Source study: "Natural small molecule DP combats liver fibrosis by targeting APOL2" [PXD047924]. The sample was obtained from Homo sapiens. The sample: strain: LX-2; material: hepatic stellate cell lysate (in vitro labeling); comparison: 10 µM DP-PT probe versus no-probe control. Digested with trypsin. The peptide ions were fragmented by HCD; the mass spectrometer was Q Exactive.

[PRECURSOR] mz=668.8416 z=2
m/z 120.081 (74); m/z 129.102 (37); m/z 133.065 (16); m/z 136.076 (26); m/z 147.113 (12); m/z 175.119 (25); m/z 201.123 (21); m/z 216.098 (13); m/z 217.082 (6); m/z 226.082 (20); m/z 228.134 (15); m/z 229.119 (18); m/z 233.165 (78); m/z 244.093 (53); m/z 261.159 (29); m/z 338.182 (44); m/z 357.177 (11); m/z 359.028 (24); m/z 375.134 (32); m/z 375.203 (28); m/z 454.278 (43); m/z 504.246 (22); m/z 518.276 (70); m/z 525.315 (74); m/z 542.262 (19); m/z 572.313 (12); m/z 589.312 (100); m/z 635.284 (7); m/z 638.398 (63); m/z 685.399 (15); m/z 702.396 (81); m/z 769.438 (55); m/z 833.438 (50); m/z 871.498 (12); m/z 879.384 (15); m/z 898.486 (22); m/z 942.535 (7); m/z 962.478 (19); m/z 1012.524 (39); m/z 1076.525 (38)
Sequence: FLNEMIAPVM[Oxidation]R [very high, 99%]
Elemental formula: C59H97N15O16S2 | Monoisotopic mass: 1335.6679 Da | Backbone bonds with an ion: 7 of 10 | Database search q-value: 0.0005 | Protein's organism: Homo sapiens | Order not shown by the fragments: F1-L2, P8-M10
Labelled peaks: 175.119 (y1) | 518.276 (y4) | 589.312 (y5) | 702.396 (y6) | 833.438 (y7) | 962.478 (y8) | 1076.525 (y9) | 261.159 (b2) | 375.203 (b3) | 504.246 (b4) | 635.284 (b5) | 454.278 (y4-CH4SO) | 525.315 (y5-CH4SO) | 638.398 (y6-CH4SO) | 769.438 (y7-CH4SO) | 898.486 (y8-CH4SO) | 1012.524 (y9-CH4SO) | 233.165 (a2) | 216.098 (int. NE-CO) | 226.082 (int. NE-H2O) | 228.134 (int. LN) | 244.093 (int. NE) | 357.177 (int. LNE) | 375.134 (int. NEM) | 120.081 (F immonium)